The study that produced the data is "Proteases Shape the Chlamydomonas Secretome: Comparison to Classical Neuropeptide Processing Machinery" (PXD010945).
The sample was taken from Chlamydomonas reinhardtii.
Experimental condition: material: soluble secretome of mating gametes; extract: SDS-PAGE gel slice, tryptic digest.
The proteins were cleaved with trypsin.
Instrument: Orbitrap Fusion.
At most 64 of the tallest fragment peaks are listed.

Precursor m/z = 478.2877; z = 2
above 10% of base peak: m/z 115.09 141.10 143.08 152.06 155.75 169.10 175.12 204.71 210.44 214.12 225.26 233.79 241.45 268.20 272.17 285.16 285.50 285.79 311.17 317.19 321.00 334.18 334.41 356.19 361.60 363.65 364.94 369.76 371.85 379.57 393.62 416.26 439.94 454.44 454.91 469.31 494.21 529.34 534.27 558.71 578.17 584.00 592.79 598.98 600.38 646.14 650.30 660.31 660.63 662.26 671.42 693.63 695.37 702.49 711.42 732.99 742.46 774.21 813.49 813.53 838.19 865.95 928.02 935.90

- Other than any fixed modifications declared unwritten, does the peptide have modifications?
  No, none.

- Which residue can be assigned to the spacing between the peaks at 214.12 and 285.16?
  The gap amounts to 71.04; the matching residue is alanine (A) at residue mass 71.04.

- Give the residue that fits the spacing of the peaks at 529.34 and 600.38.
  The gap comes to 71.04. The residue that fits is alanine (A), residue mass 71.04.

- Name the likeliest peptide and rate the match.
    AAAAAALVAAR | 0.99

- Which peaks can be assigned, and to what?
  115.09 is a2, 143.08 is b2, 175.12 is y1, 214.12 is b3, 285.16 is b4, 317.19 is y3, 356.19 is b5, 416.26 is y4, 529.34 is y5, 600.38 is y6, 671.42 is y7, 742.46 is y8, 813.49 is y9

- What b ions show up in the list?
  b2, b3, b4 and b5.

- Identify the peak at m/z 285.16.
  The peak at m/z 285.16 is b4: the first 4 residues (AAAA), charge 1+.